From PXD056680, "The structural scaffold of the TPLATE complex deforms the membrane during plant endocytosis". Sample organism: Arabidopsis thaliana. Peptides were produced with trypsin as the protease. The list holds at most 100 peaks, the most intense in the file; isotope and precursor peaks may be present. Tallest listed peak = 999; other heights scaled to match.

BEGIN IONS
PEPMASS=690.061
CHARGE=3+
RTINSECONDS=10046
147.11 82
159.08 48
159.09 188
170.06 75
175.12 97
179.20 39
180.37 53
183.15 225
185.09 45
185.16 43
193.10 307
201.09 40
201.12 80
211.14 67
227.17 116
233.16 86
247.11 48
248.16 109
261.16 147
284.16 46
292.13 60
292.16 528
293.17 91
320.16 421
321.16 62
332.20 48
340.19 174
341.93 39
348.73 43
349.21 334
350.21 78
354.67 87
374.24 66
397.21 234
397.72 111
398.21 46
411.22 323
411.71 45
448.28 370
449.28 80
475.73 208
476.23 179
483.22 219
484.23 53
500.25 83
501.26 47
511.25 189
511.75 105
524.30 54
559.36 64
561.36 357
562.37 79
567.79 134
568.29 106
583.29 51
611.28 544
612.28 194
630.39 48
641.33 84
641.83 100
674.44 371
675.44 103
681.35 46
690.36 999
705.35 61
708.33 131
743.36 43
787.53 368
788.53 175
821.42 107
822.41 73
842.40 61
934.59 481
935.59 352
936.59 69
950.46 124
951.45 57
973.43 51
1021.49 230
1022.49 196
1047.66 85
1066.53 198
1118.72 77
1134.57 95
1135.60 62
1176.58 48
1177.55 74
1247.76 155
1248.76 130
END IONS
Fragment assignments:
147.11,y1+
248.16,y2+
349.21,y3+
448.28,y4+
561.36,y5+
674.44,y6+
787.53,y7+
934.59,y8+
1118.72,y10+
1247.76,y11+
320.16,b2+
483.22,b3+
611.28,b4+
708.33,b5+
821.42,b6+
950.46,b7+
1021.49,b8+
1134.57,b9+
193.10,a1+
292.16,a2+
583.29,a4+
183.15,PI-CO internal
201.09,EA internal
201.12,VT internal
211.14,PI internal
227.17,LL internal
233.16,LF-CO internal
261.16,LF internal
292.13,YQ internal
332.20,ALF internal
340.19,PIE internal
374.24,LFL internal
524.30,PIEAL internal
293.17,a2+ isotope
321.16,b2+ isotope
350.21,y3+ isotope
449.28,y4+ isotope
484.23,b3+ isotope
562.37,y5+ isotope
612.28,b4+ isotope
675.44,y6+ isotope
788.53,y7+ isotope
822.41,b6+ isotope
935.59,y8+ isotope
936.59,y8+ 2nd isotope
1022.49,b8+ isotope
1248.76,y11+ isotope
Top candidate: (cam)-YVYQPIEALFLLLVTTK
Probability correct: 0.45
Other contenders: another sequence or form (0.55)
Measured neutral mass: 2067.161 Da